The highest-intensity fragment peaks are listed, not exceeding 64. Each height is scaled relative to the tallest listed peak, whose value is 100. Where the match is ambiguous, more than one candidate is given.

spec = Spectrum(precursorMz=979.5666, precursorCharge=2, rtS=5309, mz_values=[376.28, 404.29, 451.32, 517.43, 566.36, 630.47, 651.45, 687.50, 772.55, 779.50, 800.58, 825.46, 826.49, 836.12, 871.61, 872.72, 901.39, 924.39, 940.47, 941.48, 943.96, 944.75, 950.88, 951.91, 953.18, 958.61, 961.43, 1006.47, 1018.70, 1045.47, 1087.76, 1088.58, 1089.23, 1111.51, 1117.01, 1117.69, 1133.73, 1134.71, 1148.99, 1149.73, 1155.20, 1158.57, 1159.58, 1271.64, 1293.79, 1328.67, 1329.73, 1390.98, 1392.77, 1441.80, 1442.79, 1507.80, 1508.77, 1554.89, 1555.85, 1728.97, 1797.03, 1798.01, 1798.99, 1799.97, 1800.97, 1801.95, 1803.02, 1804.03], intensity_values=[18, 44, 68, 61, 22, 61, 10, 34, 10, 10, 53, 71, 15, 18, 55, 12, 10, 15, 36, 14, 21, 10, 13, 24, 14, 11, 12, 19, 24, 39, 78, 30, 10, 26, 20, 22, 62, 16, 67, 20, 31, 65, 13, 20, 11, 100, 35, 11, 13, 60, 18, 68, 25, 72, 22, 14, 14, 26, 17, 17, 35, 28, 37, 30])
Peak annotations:
451.32 → y1
566.36 → y2
825.46 → y4
940.47 → y5
1087.76 → y6
1158.57 → y7
1271.64 → y8
1328.67 → y9
1441.80 → y10
1554.89 → y11
404.29 → b1
517.43 → b2
630.47 → b3
687.50 → b4
800.58 → b5
871.61 → b6
1018.70 → b7
1133.73 → b8
1293.79 → b9
1392.77 → b10
1507.80 → b11
376.28 → a1
772.55 → a5
826.49 → y4 13C
872.72 → b6 13C
941.48 → y5 13C
1088.58 → y6 13C
1134.71 → b8 13C
1159.58 → y7 13C
1329.73 → y9 13C
1442.79 → y10 13C
1508.77 → b11 13C
1555.85 → y11 13C
Sequence: [+304.2071]-VIIGLAFDC[+57.0215]VDK[+304.2071], 0.99
PTMs: a TMTpro tag on the N-terminus, carbamidomethylation on C9 and a TMTpro tag on K12
Error: -0.9 ppm
Matched intensity: 67%
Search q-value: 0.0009
Source protein: Nidogen-1 (NID1, P14543)
Position in protein: 979-990
Taxon: Homo sapiens
Observed mass: 1957.119 Da
Stretches of unproven order: none

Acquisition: Sample species: Homo sapiens. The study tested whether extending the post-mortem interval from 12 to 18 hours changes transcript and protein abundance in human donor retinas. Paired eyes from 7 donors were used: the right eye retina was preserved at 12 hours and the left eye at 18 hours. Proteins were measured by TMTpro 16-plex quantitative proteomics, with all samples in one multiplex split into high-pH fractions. Sample conditions: material: retina (macular punch inferior to fovea); mixed in multiplex: post-mortem interval 12 h and 18 h, 7 donors; fraction: high pH fraction 33% acetonitrile. Proteins were digested with trypsin. Instrument: Orbitrap Eclipse; fragmentation: CID. Fragment m/z values are accurate only to about 0.5.